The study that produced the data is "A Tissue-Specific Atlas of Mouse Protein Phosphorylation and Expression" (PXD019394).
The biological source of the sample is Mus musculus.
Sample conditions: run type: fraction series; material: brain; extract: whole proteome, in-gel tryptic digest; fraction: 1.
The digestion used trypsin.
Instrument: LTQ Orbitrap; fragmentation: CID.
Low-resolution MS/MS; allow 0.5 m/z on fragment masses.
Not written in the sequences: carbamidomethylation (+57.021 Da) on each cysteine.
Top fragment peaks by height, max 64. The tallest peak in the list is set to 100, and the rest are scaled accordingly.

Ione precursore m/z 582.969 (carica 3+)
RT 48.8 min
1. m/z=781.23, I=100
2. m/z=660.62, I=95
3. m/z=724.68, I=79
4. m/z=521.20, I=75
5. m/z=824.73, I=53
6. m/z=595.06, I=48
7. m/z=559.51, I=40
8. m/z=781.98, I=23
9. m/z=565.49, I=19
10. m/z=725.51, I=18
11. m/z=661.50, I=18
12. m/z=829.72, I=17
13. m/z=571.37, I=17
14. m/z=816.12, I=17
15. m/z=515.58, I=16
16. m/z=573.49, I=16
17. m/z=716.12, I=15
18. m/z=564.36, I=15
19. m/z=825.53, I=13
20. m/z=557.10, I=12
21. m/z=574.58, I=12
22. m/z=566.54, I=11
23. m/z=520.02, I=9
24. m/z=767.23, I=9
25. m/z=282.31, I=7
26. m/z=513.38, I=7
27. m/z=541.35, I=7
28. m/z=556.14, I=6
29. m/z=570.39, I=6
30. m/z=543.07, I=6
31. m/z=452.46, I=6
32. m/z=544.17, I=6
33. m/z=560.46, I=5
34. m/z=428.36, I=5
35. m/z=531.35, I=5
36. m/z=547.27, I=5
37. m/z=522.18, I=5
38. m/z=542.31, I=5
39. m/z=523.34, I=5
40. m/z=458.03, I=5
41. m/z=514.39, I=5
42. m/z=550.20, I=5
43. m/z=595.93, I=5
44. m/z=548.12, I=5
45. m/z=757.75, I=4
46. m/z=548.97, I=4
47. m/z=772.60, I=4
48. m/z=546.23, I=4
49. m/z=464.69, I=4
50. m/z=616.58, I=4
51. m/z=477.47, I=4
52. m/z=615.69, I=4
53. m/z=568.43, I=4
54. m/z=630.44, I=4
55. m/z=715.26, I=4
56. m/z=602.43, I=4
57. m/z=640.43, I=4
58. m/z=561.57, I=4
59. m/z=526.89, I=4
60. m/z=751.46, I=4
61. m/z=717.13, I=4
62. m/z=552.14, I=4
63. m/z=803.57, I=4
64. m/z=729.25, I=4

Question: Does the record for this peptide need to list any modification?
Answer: None to report.

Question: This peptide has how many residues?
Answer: Number of residues: 15.

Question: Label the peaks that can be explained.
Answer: 640.43 [y5] | 559.51 [y9++] | 595.06 [y10++ +A] | 660.62 [y11++ +M] | 724.68 [y12++ +Q] | 781.23 [y13++ +L] | 521.20 [y13+++] | 824.73 [y14++ +S] | 428.36 [b4] | 630.44 [b6 +MA]

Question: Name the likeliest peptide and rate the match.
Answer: VSLQMASVQYVHTQR
Reliability: almost certain

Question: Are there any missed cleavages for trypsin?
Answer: The peptide contains none.